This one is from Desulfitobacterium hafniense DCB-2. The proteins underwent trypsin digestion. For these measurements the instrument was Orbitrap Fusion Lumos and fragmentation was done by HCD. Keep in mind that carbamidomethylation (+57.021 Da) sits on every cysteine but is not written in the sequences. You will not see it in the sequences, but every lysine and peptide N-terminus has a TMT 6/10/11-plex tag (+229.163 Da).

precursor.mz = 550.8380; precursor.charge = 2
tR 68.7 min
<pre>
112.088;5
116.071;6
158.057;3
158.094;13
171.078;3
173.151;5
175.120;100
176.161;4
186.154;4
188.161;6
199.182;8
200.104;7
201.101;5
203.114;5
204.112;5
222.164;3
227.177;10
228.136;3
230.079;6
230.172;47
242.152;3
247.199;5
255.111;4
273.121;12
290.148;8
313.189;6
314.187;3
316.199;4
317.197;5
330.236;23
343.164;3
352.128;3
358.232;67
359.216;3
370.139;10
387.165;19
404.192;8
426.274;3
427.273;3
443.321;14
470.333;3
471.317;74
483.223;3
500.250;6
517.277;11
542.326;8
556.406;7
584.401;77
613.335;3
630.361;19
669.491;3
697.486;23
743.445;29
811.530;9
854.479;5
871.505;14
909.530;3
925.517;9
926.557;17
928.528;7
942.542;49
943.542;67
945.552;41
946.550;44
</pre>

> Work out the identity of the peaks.
112.09 immonium R-17, 158.09 y1-17, 175.12 y1, 199.18 IL-28 internal, 227.18 IL internal, 228.14 IN internal, 230.08 ND internal, 230.17 cleaved tag, 273.12 y2-17, 290.15 y2, 330.24 a1, 343.16 IND internal, 358.23 b1, 387.17 y3-17, 404.19 y3, 443.32 a2, 471.32 b2, 500.25 y4-17, 517.28 y4, 542.33 prec-17(2+), 556.41 a3, 584.40 b3, 613.34 y5-17, 630.36 y5, 669.49 a4, 697.49 b4, 743.45 y6, 811.53 b5, 909.53 b6-17, 926.56 b6

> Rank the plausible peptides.
QILINDR [firm]

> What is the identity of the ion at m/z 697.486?
Ion b4 is the peak at m/z 697.486: the first 4 residues (QILI), charge 1+.

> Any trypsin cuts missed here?
Zero.

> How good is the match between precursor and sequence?
We calculate m/z 550.8349, so the error is +5.6 ppm.